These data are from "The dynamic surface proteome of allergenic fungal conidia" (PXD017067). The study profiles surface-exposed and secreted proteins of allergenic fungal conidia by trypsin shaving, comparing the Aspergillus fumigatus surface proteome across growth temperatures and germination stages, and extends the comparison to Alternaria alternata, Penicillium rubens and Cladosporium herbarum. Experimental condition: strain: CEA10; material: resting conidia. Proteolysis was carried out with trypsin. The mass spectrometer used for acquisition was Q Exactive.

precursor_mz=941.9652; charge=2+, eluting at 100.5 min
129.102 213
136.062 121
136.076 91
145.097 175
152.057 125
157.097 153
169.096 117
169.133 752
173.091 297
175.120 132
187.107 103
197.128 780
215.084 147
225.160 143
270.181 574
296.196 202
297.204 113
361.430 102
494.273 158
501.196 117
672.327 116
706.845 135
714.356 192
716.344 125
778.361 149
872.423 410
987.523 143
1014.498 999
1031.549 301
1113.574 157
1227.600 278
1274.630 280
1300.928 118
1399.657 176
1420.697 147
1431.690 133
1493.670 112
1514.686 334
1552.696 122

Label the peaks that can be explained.
y1 (175.120) | y4 (494.273) | y6 (714.356) | y8 (872.423) | y10 (1014.498) | y11 (1113.574) | y12 (1227.600) | y14 (1399.657) | y15 (1514.686) | b2 (157.097) | b3 (270.181) | a2 (129.102) | int. AT-CO (145.097) | int. AT (173.091) | imm(Y) (136.076)

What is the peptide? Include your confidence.
VGLVDGDNVAAGTGYATFR
Probability correct: 0.99
Next best: -

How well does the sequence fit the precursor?
Calculated m/z 941.9683 implies an error of -3.3 ppm.

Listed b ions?
b2 and b3.

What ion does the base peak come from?
The peak at m/z 1014.498 is assigned to y10, which represents the last 10 residues (AAGTGYATFR), charge 1+.